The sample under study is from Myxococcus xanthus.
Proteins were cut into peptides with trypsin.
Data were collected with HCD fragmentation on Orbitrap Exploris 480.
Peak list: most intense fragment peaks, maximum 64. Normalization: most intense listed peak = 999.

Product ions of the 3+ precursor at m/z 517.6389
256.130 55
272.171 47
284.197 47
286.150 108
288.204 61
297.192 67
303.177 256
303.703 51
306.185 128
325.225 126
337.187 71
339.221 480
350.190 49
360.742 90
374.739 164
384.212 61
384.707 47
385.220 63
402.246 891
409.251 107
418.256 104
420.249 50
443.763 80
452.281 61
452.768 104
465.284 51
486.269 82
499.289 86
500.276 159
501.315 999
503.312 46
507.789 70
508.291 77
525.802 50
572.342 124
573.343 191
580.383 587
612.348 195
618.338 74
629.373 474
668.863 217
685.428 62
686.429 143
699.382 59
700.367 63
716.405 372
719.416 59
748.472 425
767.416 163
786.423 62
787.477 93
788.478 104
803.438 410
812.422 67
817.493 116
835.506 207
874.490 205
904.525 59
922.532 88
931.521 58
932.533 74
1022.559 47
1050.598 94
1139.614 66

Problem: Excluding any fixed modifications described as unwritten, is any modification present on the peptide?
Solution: No, none.

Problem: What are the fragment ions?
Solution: 303.177 -> y2, 402.246 -> y3, 501.315 -> y4, 629.373 -> y5, 716.405 -> y6, 803.438 -> y7, 486.269 -> y9++, 1139.614 -> y11, 719.416 -> y14++, 284.197 -> b3, 580.383 -> b6, 339.221 -> b7++, 748.472 -> b8, 374.739 -> b8++, 835.506 -> b9, 418.256 -> b9++, 922.532 -> b10, 1050.598 -> b11, 525.802 -> b11++, 286.150 -> y2-NH3, 385.220 -> y3-NH3, 612.348 -> y5-NH3, 699.382 -> y6-NH3, 350.190 -> y6-NH3++, 817.493 -> b9-H2O, 409.251 -> b9-H2O++, 904.525 -> b10-H2O, 452.768 -> b10-H2O++, 256.130 -> internal PAS, 297.192 -> internal KPA, 337.187 -> internal PAPA

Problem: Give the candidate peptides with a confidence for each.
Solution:
1. LGLKPAPASSQVVQR (confidence 99%)

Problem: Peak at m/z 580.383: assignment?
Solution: m/z 580.383 is b6: the first 6 residues (LGLKPA), charge 1+.

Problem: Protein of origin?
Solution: Adenylosuccinate lyase (BHS09_09905, A0AAE6FXN9), residues 206 to 220 (not unique: other genes encoding it, 1).